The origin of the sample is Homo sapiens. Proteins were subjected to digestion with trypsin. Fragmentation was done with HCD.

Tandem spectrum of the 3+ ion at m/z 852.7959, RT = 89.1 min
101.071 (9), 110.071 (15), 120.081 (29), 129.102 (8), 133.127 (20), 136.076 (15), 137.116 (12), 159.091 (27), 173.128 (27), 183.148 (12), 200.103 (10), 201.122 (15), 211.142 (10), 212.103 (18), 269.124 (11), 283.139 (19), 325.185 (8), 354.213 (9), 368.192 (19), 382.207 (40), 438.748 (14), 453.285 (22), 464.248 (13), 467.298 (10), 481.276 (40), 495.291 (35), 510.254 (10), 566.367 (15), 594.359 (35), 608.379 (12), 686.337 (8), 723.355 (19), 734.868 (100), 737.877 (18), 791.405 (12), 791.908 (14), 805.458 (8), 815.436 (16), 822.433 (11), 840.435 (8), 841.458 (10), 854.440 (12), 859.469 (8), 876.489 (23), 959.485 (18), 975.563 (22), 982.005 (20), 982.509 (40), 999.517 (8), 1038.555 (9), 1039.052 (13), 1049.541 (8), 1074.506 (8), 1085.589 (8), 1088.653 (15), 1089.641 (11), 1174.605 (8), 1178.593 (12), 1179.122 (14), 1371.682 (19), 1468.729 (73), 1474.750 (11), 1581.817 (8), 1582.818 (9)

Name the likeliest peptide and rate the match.
LPNGVLPNAVLPPSLDHVYAQWR
Chance of being right: 0.98

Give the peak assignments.
immonium Q = 101.071, immonium H = 110.071, immonium Y = 136.076, immonium W = 159.091, internal SL-CO = 173.128, a2 = 183.148, internal AQ = 200.103, internal SL = 201.122, b2 = 211.142, internal PN = 212.103, internal PNG = 269.124, internal PNA = 283.139, b3 = 325.185, a4 = 354.213, internal PNGV = 368.192, b4 = 382.207, b5-NH3 = 464.248, b5 = 481.276, internal PNAVL = 495.291, internal PPSLD = 510.254, a6 = 566.367, b6 = 594.359, y11²⁺ = 686.337, y5 = 723.355, y12²⁺ = 734.868, y13²⁺ = 791.405, y13²⁺ isotope = 791.908, b8 = 805.458, y6 = 822.433, b9-NH3 = 859.469, b9 = 876.489, y7 = 959.485, b10 = 975.563, y17²⁺ = 982.005, y17²⁺ isotope = 982.509, y18²⁺ = 1038.555, y18²⁺ isotope = 1039.052, y8 = 1074.506, b11 = 1088.653, y11 = 1371.682, y12 = 1468.729, y13 = 1581.817, y13 isotope = 1582.818

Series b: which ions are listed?
b2, b3, b4, b5, b6, b8, b9, b10 and b11.